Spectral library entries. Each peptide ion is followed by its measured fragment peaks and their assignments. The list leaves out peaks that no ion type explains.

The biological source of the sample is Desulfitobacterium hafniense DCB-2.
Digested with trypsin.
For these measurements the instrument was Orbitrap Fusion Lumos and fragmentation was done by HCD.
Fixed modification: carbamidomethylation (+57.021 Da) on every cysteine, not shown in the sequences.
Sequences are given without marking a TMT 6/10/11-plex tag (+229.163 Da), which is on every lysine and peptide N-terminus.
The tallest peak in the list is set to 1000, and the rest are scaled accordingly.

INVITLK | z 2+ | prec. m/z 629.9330
186.125 → 78 int NV-CO
214.120 → 62 int NV
230.171 → 1000 tag ion
315.261 → 243 a1
327.205 → 34 int NVI
343.257 → 241 b1
376.278 → 288 y1
428.253 → 14 int NVIT
429.305 → 58 a2
457.300 → 422 b2
489.363 → 167 y2
528.374 → 275 a3
556.369 → 318 b3
572.401 → 13 y3-H2O
590.411 → 325 y3
620.927 → 16 parent-H2O++
621.420 → 44 parent-NH3++
641.458 → 40 a4
669.454 → 220 b4
685.484 → 18 y4-H2O
703.496 → 226 y4
742.507 → 19 a5
752.491 → 43 b5-H2O
770.502 → 149 b5
802.564 → 68 y5
855.590 → 17 a6
865.576 → 41 b6-H2O
883.587 → 57 b6
899.582 → 20 y6-NH3
916.608 → 193 y6
Assignment confidence: 99%

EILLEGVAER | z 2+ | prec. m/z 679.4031
102.056 → 88 E immonium
112.088 → 58 R-NH3 immonium
158.094 → 155 y1-NH3
175.120 → 613 y1
230.172 → 1000 tag ion
287.137 → 55 y2-NH3
331.221 → 199 a1
359.216 → 345 b1
444.306 → 48 a2
472.301 → 271 b2
531.293 → 119 y5
585.386 → 182 b3
698.471 → 107 b4
773.421 → 43 y7
827.513 → 62 b5
884.535 → 173 b6
886.507 → 83 y8
983.600 → 44 b7
999.592 → 109 y9
Assignment confidence: 99%

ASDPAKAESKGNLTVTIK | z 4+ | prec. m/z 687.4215
230.172 → 702 tag ion
273.214 → 83 a1
301.209 → 107 b1
360.247 → 27 a2
376.279 → 300 y1
388.242 → 77 b2
485.260 → 28 b3-H2O
489.364 → 132 y2
500.817 → 27 y7-NH3++
503.270 → 1000 b3
514.815 → 47 b6++
526.359 → 56 int PAK
550.335 → 21 b7++
590.412 → 248 y3
597.397 → 25 int PAKA
614.855 → 46 b8++
615.359 → 78 b12+++
643.365 → 23 a5
653.053 → 52 b13+++
658.373 → 21 b9++
671.362 → 28 b5
689.480 → 133 y4
726.440 → 48 int PAKAE
748.807 → 177 y15+++
749.141 → 306 y15+++ isotope
753.441 → 33 b16+++
759.990 → 28 y10++
772.518 → 19 y5-H2O
790.529 → 120 y5
828.003 → 26 b10-H2O++
860.031 → 34 y12++
903.613 → 46 y6
979.076 → 20 b13++
1017.657 → 23 y7
1020.594 → 21 b14-H2O++
1074.678 → 73 y8
Assignment confidence: 99%

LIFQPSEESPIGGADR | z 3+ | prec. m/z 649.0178
101.072 → 78 Q immonium
102.056 → 80 E immonium
120.082 → 381 F immonium
158.094 → 56 y1-NH3
175.120 → 335 y1
230.172 → 633 tag ion
273.121 → 74 y2-NH3
296.126 → 171 int PSE-H2O
314.137 → 74 int PSE
315.262 → 144 a1
328.117 → 64 int SEE-H2O
343.188 → 59 y7++
343.257 → 463 b1
346.127 → 54 int SEE
418.208 → 82 y4
428.347 → 123 a2
456.342 → 1000 b2
458.203 → 78 y5-NH3
475.230 → 474 y5
575.417 → 93 a3
588.315 → 153 y6
603.412 → 652 b3
668.342 → 67 y7-NH3
685.367 → 624 y7
703.476 → 182 a4
714.441 → 53 b4-NH3
731.471 → 681 b4
754.391 → 60 y8-H2O
772.400 → 326 y8
883.432 → 67 y9-H2O
901.443 → 186 y9
915.556 → 51 b6
1012.475 → 56 y10-H2O
1030.487 → 136 y10
1117.518 → 147 y11
1214.572 → 157 y12
1215.574 → 173 y12 isotope
Assignment confidence: 99%